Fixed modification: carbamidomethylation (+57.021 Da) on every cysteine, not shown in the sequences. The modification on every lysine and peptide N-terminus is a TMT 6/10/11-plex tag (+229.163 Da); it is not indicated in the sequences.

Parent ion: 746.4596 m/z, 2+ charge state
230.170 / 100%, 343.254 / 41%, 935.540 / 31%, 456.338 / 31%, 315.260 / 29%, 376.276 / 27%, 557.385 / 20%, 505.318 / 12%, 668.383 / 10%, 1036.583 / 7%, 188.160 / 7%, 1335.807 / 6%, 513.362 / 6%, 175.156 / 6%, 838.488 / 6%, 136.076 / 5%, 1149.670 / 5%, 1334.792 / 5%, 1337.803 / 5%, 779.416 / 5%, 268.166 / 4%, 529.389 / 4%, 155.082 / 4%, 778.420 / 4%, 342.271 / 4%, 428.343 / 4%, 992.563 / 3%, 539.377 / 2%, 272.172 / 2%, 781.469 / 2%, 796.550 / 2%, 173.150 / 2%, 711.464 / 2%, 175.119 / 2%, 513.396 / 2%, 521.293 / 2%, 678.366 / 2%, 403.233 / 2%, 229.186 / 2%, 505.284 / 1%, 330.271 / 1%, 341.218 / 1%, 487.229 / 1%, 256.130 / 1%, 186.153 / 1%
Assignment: ILTPGLYEK [99%]
Mods: only the fixed ones; Molecular formula: C65[13C]8H120N12[15N]2O18; Monoisotopic mass: 1490.9114 Da; Mass error: -4.5 ppm; Matched intensity: 82%; From protein: Creatine kinase, brain a isoform X2 (ckba, A0AC58H1L3); Residues: 33-41; Species: Danio rerio; Neutral mass: 1490.905 Da; Stretches of unproven order: none
Assigned peaks:
230.170 / 100% (intact tag), 343.254 / 41% (b1), 935.540 / 31% (y6), 456.338 / 31% (b2), 315.260 / 29% (a1), 376.276 / 27% (y1), 557.385 / 20% (b3), 505.318 / 12% (y2), 668.383 / 10% (y3), 1036.583 / 7% (y7), 188.160 / 7% (?), 1335.807 / 6% (?), 513.362 / 6% (?), 175.156 / 6% (?), 838.488 / 6% (y5), 136.076 / 5% (immonium Y), 1149.670 / 5% (y8), 1334.792 / 5% (?), 1337.803 / 5% (?), 779.416 / 5% (?), 268.166 / 4% (PGL internal), 529.389 / 4% (a3), 155.082 / 4% (PG internal), 778.420 / 4% (?), 342.271 / 4% (?), 428.343 / 4% (a2), 992.563 / 3% (?), 539.377 / 2% (b3-H2O), 272.172 / 2% (?), 781.469 / 2% (y4), 796.550 / 2% (?), 173.150 / 2% (?), 711.464 / 2% (b5), 175.119 / 2% (?), 513.396 / 2% (?), 521.293 / 2% (?), 678.366 / 2% (?), 403.233 / 2% (?), 229.186 / 2% (?), 505.284 / 1% (?), 330.271 / 1% (?), 341.218 / 1% (?), 487.229 / 1% (?), 256.130 / 1% (TPG internal), 186.153 / 1% (?)

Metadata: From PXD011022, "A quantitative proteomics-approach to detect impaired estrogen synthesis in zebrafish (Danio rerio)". Material from Danio rerio was analysed. Experimental condition: material: testis; time: 21 days exposure. Proteins were subjected to digestion with trypsin. The experiment used Q Exactive as its mass spectrometer.